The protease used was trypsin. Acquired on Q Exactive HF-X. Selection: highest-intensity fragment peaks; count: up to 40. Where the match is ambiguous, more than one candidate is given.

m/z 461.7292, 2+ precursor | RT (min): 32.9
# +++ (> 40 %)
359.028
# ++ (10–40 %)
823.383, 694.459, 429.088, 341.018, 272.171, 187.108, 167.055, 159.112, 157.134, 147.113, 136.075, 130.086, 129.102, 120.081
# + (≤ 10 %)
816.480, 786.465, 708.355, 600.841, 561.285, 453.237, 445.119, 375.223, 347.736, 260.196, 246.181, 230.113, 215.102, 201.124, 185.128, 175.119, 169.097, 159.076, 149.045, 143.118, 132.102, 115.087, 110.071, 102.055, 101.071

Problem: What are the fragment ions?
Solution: y1 +K 147.113, y2 +L 260.196, y3 +D 375.223, y5 +GE 561.285, y6 +F 708.355, y7 +D 823.383, b2 +VD 215.102, y1-H2O 129.102, y1-NH3 130.086, a2 187.108, imm E 102.055, imm F 120.081

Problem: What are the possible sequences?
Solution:
1) VDFGEDLK: 99%

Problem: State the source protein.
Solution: Lipoprotein LprN (lprN, I6Y3P1, Mycobacterium tuberculosis), residues 270 to 277.

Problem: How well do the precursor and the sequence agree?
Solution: The deviation from the calculated m/z of 461.7295 is -0.6 ppm.

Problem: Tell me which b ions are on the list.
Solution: b2.